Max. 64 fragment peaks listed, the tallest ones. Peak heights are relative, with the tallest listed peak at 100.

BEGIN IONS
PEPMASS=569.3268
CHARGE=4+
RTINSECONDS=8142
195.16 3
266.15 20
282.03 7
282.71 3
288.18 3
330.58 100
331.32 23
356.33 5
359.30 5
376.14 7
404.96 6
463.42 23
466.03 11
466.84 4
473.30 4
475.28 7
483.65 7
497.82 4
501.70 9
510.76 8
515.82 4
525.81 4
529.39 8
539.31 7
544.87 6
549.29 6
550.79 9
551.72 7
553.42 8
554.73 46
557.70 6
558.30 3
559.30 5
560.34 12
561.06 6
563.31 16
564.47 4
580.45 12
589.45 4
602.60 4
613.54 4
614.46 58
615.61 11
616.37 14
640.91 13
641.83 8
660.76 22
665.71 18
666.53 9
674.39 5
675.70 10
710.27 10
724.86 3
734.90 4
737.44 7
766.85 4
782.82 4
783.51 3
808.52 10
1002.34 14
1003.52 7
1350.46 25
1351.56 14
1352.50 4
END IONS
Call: [TMT6plex]-VTLAPPWNGLAPPAPPPPPR (prob. 90%)
Chemical formula: C106[13C]4H169N26[15N]O25 | Calculated monoisotopic mass: 2273.2887 Da | Precursor error: -4.7 ppm | Intensity explained: 36% | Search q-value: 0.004 | Neutral mass: 2273.278 Da | Order taken from the database: V1-A4, N8-A11, P12-A14, P19-R20
What each peak is:
y6++ 330.58
b4+ 614.46
y9++ 463.42
y5+ 563.31
b18++ 1002.34
y13++ 640.91
b4+ isotope 615.61
b6+ 808.52
b11++ 675.70
y5+ isotope 564.47

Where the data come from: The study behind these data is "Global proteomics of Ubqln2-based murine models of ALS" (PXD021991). Species in the dataset: Homo sapiens and Mus musculus. The digest was prepared with trypsin. MS2 fragmentation method: CID. Expect fragment mass errors of up to 0.5 m/z.